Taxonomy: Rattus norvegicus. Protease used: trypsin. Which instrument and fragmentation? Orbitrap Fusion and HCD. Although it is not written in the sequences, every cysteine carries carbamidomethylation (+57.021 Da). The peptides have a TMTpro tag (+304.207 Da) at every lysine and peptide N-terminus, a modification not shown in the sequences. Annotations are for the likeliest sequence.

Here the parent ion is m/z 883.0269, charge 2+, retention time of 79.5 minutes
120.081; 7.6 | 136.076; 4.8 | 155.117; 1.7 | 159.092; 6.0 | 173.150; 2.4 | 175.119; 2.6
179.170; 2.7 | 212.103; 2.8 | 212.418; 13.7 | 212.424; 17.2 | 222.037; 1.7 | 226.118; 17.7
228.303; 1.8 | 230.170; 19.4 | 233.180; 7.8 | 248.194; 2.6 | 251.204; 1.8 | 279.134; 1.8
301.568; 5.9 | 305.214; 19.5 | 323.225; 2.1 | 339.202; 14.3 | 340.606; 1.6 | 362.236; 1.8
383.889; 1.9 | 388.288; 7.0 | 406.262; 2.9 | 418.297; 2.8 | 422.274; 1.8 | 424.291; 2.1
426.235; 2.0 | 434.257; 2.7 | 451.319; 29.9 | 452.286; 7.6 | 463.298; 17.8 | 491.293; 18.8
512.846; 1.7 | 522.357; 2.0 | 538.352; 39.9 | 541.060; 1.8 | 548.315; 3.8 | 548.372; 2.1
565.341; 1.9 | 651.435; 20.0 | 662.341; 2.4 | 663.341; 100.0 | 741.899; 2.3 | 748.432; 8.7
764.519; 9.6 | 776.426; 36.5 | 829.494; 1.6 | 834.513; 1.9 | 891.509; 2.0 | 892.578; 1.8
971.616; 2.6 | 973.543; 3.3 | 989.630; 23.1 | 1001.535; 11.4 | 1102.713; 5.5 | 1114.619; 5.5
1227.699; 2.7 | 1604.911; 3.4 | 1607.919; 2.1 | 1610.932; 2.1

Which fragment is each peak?
* 159.092 = Imm-W
* 226.118 = internal PQ
* 305.214 = tag ion
* 339.202 = internal LPQ
* 451.319 = y1
* 452.286 = internal LPQI
* 463.298 = a1
* 491.293 = b1
* 538.352 = y2
* 548.315 = b2
* 651.435 = y3
* 663.341 = b3
* 748.432 = a4
* 764.519 = y4
* 776.426 = b4
* 892.578 = y5
* 971.616 = y6-H2O
* 973.543 = a6
* 989.630 = y6
* 1001.535 = b6
* 1102.713 = y7
* 1114.619 = b7
* 1227.699 = b8

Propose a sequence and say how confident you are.
WGDLPQIISK
Conf.: 99%
Other possibilities: nothing close